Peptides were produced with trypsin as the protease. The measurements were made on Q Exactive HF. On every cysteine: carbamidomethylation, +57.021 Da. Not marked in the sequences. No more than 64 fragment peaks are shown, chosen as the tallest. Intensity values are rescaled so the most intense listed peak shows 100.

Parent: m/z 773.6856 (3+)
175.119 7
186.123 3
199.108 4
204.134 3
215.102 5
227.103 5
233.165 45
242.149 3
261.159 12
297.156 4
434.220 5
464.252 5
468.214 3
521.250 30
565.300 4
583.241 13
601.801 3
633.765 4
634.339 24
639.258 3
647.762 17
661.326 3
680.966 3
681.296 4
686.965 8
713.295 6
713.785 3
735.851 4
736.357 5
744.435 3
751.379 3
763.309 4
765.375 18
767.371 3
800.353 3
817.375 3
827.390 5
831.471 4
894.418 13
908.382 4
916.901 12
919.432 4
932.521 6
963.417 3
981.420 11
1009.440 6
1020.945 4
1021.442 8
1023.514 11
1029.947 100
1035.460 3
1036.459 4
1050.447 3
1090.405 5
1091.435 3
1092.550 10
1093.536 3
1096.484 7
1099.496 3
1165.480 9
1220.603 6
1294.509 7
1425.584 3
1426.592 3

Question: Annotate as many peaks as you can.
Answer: 175.119 is y1 +R | 434.220 is y3 +CV | 521.250 is y4 +S | 634.339 is y5 +L | 765.375 is y6 +M | 894.418 is y7 +E | 1009.440 is y8 +D | 1096.484 is y9 +S | 916.901 is y15²⁺ | 981.420 is y16²⁺ +E | 1029.947 is y17²⁺ +P | 686.965 is y17³⁺ | 261.159 is b2 +FL | 800.353 is y13-H2O²⁺ | 908.382 is y15-NH3²⁺ | 1020.945 is y17-H2O²⁺ | 1021.442 is y17-NH3²⁺ | 233.165 is a2 | 199.108 is int PE-CO | 227.103 is int PE

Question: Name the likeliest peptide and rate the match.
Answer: FLPENTRDSYSDEMLSCVR (high, 99%)